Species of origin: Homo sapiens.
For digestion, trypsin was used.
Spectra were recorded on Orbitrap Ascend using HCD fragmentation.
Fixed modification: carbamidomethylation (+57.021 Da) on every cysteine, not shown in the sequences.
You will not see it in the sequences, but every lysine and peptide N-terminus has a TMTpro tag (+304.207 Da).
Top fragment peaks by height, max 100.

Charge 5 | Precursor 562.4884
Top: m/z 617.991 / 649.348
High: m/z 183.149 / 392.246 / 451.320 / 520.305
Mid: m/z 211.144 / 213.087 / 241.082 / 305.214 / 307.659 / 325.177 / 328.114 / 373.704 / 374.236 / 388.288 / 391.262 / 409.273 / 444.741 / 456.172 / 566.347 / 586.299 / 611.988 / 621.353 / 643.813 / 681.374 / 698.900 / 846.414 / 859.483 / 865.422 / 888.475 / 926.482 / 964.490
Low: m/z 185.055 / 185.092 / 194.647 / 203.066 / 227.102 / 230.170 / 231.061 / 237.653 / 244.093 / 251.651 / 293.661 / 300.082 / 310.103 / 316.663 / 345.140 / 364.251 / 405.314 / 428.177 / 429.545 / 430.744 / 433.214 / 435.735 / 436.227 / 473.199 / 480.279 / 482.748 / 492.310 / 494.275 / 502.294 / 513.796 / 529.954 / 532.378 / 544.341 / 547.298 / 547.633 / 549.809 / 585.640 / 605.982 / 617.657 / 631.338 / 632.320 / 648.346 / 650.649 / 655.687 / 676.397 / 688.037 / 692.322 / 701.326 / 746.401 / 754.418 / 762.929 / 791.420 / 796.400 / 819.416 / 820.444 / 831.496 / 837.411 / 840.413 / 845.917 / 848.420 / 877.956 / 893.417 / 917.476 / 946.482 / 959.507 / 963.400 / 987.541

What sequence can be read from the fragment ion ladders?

With a charge of 5+, the precursor at m/z 562.4884 amounts to 2807.406 Da as a neutral molecule.

y ladder, read from the C-terminal end, beginning with water plus a proton (19.018):
y1 451.320: +432.302 = K(+304.21)
y2 566.347: +115.027 = D
y3 681.374: +115.027 = D
y4 796.400: +115.026 = D
y5 963.400: +167.000 = S(+79.97)
What is left from the last y ion to MH+: 1845.01 = unidentified residues

b fragments, read from the N-terminus, starting with one proton (1.007):
b1 392.246: +391.239 = S with the terminal +304.21
b2 520.305: +128.059 = Q
b3 649.348: +129.043 = E
b4 746.401: +97.053 = P
b5 859.483: +113.082 = L/I

Given the precursor mass, the b ion at 859.483 and the y ion at 963.400 break bonds that are 986.54 apart: unidentified residues

From these steps alone: SQEPL<gap 986.54>S(+79.97)DDDK. Each L may be isoleucine.

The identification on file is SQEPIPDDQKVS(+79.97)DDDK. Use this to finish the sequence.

986.54 Da is PDDQK(+304.21)V, whose residues add up to 986.536.
Whole peptide: calculated 2807.405 Da, measured 2807.406.

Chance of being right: 0.99
Peak annotations:
- 183.149: int PI-CO
- 185.092: int PD-CO
- 203.066: int DD-CO
- 211.144: int PI
- 213.087: int PD
- 227.102: int EP
- 231.061: int DD
- 244.093: int DQ
- 305.214: intact tag
- 328.114: int PDD
- 364.251: a1+
- 392.246: b1+
- 433.214: y5-H3PO4++
- 451.320: y1+
- 456.172: int PDDQ
- 473.199: y5-H2O++
- 482.748: y6-H3PO4++
- 492.310: a2+
- 502.294: b2-H2O+
- 520.305: b2+
- 532.378: int KV
- 566.347: y2+
- 621.353: a3+
- 631.338: b3-H2O+
- 632.320: b3-NH3+
- 649.348: b3+
- 650.649: y11+++
- 676.397: int DQK
- 681.374: y3+
- 698.900: y7-H3PO4++
- 746.401: b4+
- 762.929: y8-H3PO4++
- 791.420: int DDQK
- 796.400: y4+
- 820.444: y9-H3PO4++
- 859.483: b5+
- 865.422: y5-H3PO4+
- 877.956: y10-H3PO4++
- 888.475: int PDDQK
- 926.482: y11-H3PO4++
- 963.400: y5+
- 964.490: y6-H3PO4+
- 987.541: int PDDQKV